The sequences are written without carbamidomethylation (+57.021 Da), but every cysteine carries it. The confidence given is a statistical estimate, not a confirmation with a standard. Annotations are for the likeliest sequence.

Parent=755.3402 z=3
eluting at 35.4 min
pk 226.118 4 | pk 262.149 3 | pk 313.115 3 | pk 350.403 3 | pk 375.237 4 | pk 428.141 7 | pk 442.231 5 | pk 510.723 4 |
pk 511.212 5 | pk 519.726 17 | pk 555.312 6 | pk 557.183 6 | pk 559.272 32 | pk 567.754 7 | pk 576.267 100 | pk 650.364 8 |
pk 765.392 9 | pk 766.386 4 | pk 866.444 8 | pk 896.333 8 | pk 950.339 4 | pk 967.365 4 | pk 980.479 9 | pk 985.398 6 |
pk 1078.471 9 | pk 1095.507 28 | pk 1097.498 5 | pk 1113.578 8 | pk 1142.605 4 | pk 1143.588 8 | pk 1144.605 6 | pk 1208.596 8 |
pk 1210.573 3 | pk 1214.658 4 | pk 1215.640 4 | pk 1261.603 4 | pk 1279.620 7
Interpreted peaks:
m/z 1095.507: y9
m/z 765.392: y6
m/z 1078.471: y9-NH3
m/z 980.479: y8
m/z 896.333: b9-H2O
m/z 650.364: y5
m/z 866.444: y7
m/z 1208.596: y10
m/z 428.141: b4
m/z 1279.620: y11
m/z 985.398: b10
m/z 557.183: b5
m/z 1261.603: y11-H2O
m/z 375.237: y3
m/z 967.365: b10-H2O
m/z 262.149: y2
m/z 313.115: b3
Ranked matches:
  [Gln->pyro-Glu]-QNSDEQGTAAAIDNTDFQLSR, probability 99%
Error: -0.1 ppm
Explained intensity: 36%
Bonds covered: 12 of 20
Species: Ferrimicrobium acidiphilum
Observed mass: 2262.999 Da
Residues the ladder does not order: Q1-S3, Q6-A10, F17-Q18, S20-R21

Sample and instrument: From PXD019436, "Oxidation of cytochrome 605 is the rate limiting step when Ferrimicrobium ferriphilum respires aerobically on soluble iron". Sample: Ferrimicrobium acidiphilum DSM 19497. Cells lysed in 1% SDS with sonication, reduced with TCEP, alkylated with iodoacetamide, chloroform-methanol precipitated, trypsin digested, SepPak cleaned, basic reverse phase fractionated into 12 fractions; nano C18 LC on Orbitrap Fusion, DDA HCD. The sample: strain: DSM 19497; material: cells. Protease: trypsin. Fragmentation was carried out by HCD, with Orbitrap Fusion as the instrument.